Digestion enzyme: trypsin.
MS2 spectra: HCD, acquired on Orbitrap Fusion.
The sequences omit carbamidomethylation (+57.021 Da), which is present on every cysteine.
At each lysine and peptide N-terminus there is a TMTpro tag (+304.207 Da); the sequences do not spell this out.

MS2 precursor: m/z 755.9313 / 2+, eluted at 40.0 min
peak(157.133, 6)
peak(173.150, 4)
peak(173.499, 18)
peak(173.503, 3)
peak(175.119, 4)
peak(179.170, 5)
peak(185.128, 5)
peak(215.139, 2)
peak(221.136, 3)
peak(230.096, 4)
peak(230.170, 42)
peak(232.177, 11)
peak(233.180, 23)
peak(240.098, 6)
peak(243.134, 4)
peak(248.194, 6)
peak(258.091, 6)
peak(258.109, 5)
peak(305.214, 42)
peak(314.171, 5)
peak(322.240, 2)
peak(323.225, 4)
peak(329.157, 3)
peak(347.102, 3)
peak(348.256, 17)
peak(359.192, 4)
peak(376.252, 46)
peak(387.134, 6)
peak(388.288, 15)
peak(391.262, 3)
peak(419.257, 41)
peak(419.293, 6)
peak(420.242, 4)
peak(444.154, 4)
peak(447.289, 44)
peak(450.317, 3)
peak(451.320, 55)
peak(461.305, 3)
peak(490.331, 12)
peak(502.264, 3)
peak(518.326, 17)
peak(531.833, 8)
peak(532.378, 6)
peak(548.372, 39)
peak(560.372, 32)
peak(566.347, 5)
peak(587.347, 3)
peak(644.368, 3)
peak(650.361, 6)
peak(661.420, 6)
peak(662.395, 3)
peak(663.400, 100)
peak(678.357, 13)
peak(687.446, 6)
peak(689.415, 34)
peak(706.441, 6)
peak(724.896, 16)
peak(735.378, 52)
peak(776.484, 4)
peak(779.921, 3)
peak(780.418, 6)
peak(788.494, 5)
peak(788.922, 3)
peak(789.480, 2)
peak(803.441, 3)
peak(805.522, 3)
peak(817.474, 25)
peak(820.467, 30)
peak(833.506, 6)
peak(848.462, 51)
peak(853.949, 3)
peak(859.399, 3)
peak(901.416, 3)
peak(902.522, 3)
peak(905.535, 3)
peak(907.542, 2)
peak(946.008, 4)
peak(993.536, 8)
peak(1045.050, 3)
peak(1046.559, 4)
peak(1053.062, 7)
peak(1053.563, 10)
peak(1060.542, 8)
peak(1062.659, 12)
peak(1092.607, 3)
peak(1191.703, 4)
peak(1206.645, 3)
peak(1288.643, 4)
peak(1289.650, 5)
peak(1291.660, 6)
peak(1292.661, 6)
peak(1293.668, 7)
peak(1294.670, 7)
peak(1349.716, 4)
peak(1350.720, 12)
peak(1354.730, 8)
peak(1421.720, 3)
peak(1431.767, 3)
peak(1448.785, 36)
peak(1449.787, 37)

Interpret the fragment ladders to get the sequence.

A precursor at m/z 755.9313 with charge 2+ means a neutral mass of 1509.848 Da.

y series from the C-terminal end, starting value H2O + H+ (19.018):
y1 451.320: +432.302 = K(+304.21)
y2 566.347: +115.027 = D
y3 663.400: +97.053 = P
y4 776.484: +113.084 = L/I
y5 833.506: +57.022 = G
y6 993.536: +160.030 = C(+57.02)
y7 1092.607: +99.071 = V
From the last y ion to the whole peptide (MH+): 418.25 = N with the terminal +304.21

From the N-terminus, the b series, with one proton (1.007) as its origin:
b1 419.257: +418.250 = N with the terminal +304.21
b2 518.326: +99.069 = V
b3 678.357: +160.031 = C(+57.02)
b4 735.378: +57.021 = G
b5 848.462: +113.084 = L/I
b7 1060.542: +212.080 = a gap (could be D + P, in either order)
(MH+ - H2O) less the final b ion: 432.30 = K(+304.21)

The peptide matched here is NVCGIPDK; its mass is calculated as 1509.847 Da. Note that the steps do not separate L from I.

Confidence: 99%
Fragment annotation:
whole tag: 305.21
a1: 391.26
b1: 419.26
y1: 451.32
a2: 490.33
b2: 518.33
y2: 566.35
a3: 650.36
y3: 663.40
b3: 678.36
b4: 735.38
y4: 776.48
a5: 820.47
y5: 833.51
b5: 848.46
y6: 993.54
b7: 1060.54
y7: 1092.61
Another precursor seems to contribute: AALEQPCEGSLTRPK/3 at m/z 755.76, with b2 447.29, y2 548.37, b3 560.37, b4 689.42, y4 805.52, b5 817.47, y7 1062.66, y8 1191.70, y10 1448.79